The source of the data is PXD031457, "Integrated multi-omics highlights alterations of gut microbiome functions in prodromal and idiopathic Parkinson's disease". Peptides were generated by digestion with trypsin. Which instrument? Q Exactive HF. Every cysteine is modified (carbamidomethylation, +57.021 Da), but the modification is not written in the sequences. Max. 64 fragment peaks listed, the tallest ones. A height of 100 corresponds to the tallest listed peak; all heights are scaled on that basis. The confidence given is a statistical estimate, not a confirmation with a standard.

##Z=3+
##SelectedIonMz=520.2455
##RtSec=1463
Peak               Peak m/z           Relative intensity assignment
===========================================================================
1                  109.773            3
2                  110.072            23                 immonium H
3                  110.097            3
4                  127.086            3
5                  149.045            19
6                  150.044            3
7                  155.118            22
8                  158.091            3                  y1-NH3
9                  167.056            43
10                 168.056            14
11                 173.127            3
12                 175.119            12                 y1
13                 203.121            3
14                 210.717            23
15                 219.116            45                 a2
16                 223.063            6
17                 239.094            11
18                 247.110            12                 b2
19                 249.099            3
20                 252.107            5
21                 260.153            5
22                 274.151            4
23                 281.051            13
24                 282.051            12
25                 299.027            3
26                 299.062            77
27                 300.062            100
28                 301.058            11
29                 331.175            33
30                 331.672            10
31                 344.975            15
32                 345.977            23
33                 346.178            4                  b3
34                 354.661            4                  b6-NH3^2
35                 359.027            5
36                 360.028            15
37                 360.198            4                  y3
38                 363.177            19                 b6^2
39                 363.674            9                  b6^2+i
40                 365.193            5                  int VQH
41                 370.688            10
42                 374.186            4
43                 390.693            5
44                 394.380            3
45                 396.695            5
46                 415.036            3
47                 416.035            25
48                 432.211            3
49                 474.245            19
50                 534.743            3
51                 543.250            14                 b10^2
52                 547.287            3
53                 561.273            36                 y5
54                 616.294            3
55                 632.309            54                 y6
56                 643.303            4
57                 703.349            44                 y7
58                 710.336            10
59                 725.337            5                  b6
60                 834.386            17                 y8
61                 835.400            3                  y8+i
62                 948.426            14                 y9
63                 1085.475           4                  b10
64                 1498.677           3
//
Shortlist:
  M[Oxidation]VVQHNMAASNANR - 99%
Monoisotopic mass: 1557.7140 Da
Precursor mass error: +0.4 ppm
Bond coverage: 10 of 13
Stretches of unproven order: M1-V2, Q4-H5, A12-N13